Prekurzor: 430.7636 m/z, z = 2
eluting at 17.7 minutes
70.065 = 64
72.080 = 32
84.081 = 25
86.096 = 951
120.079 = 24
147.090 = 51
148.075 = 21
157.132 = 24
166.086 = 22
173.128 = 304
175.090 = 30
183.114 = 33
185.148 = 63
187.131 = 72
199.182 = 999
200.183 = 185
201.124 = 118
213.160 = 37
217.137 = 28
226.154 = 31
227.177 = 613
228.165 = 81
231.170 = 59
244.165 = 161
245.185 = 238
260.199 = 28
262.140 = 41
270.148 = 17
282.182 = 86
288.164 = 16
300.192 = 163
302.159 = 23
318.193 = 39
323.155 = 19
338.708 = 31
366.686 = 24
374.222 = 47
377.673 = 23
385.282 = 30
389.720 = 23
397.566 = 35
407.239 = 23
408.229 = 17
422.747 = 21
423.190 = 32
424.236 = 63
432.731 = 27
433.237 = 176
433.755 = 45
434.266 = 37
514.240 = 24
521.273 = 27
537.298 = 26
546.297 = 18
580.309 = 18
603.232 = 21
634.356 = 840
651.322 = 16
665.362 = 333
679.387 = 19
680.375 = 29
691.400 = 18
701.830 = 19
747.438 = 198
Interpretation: IIINYPK (0.80) or none of these (0.20)
Observed mass: 859.513 Da
Matched peaks:
Imm-P 70.065
Imm-K-NH3 84.081
Imm-L/I 86.096
a2 199.182
y2-H2O 226.154
b2 227.177
y2 244.165
y6++ 374.222
y4 521.273
y5 634.356
y6 747.438

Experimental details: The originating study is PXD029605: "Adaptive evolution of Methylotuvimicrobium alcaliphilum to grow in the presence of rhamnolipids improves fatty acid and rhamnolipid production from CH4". Species of origin: Methylotuvimicrobium alcaliphilum 20Z. The protease here was trypsin. MS instrument: 6550 iFunnel Q-TOF LC/MS.